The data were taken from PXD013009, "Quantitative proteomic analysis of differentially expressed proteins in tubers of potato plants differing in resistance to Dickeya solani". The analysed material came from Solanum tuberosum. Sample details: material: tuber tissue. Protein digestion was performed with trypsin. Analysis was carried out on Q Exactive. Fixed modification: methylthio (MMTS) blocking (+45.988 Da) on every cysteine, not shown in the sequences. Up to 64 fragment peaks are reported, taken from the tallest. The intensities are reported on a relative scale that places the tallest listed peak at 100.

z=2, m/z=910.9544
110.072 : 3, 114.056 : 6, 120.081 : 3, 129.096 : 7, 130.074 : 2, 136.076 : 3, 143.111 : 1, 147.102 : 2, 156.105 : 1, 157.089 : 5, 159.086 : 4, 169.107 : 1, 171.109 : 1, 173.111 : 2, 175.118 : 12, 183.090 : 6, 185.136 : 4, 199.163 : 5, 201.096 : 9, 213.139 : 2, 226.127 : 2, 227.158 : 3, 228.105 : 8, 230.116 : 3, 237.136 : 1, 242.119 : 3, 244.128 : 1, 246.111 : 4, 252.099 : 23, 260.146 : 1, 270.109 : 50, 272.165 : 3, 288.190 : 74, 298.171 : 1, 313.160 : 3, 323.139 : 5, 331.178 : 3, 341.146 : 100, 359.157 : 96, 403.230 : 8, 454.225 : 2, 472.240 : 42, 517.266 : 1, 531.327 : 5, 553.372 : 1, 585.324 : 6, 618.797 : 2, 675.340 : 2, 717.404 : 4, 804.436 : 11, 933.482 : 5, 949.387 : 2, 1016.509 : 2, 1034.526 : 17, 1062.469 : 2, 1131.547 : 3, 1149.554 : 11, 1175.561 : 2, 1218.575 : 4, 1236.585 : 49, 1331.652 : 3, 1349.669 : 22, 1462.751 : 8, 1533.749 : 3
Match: (+42.01)-ASSALISDTESWKDLR (high)
Modifications: acetylation on the N-terminus; Chemical formula: C78H125N21O29; Theoretical neutral mass: 1819.8952 Da; Precursor error: -0.5 ppm; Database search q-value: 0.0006; Measured neutral mass: 1819.894 Da; Order not shown by the fragments: S2-A4, D14-L15
Labelled peaks:
mz,ion
114.056,b1
175.118,y1
244.128,internal-KD
270.109,b3-H2O
341.146,b4-H2O
359.157,b4
403.230,y3
454.225,b5-H2O
472.240,b5
531.327,y4
585.324,b6
618.797,y10^2+
675.340,y11^2+
717.404,y5
804.436,y6
933.482,y7
1016.509,y8-H2O
1034.526,y8
1131.547,y9-H2O
1149.554,y9
1218.575,y10-H2O
1236.585,y10
1331.652,y11-H2O
1349.669,y11
1462.751,y12